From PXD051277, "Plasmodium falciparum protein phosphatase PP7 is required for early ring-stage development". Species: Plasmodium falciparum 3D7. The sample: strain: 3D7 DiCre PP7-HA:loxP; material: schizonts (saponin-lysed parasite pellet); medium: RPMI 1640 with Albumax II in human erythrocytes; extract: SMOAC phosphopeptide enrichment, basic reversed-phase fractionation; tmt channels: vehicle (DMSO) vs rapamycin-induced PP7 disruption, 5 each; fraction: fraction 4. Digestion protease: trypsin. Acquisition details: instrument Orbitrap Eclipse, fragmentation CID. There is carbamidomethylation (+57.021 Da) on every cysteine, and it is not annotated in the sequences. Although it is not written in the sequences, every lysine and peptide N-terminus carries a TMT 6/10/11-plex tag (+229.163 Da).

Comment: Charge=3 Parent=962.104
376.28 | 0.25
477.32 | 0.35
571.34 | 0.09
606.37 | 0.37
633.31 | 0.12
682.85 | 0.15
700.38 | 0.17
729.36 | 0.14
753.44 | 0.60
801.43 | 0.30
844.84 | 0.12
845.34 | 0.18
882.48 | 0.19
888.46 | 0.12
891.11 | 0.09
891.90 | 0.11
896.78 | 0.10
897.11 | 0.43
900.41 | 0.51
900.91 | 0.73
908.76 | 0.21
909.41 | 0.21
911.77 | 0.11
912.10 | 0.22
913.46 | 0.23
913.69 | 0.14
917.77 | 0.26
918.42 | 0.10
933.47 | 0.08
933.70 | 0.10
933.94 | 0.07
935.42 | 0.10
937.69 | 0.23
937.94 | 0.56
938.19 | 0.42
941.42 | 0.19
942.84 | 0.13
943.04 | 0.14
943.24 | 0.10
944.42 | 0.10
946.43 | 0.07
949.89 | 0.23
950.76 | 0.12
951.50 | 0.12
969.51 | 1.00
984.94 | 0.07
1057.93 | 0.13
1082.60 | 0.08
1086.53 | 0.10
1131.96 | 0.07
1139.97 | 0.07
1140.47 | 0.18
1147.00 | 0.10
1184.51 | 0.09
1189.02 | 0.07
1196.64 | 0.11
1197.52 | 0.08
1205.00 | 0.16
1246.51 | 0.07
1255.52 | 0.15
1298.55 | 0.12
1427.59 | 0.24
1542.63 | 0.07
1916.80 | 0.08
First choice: NINETSS[+79.9663]ENENM[+15.9949]NISEFETK
Confidence: 85%
Alternatives: NINETS[+79.9663]SENENM[+15.9949]NISEFETK (15%)
Mods: phosphorylation on S7 and oxidation on M12
Monoisotopic mass: 2883.2887 Da
Explained intensity: 36%
From protein: Kelch domain-containing protein, putative (PF3D7_1125800, Q8IIA6)
Location: 506-525
Species: Plasmodium falciparum
Identified fragments for the leading candidate: 376.28 = y1, 477.32 = y2, 571.34 = b3, 606.37 = y3, 700.38 = b4, 729.36 = y10(2+), 753.44 = y4, 801.43 = b5, 882.48 = y5, 888.46 = b6, 951.50 = y6-H2O, 969.51 = y6, 1082.60 = y7, 1086.53 = b8-H3PO4, 1184.51 = b8, 1196.64 = y8, 1298.55 = b9, 1427.59 = b10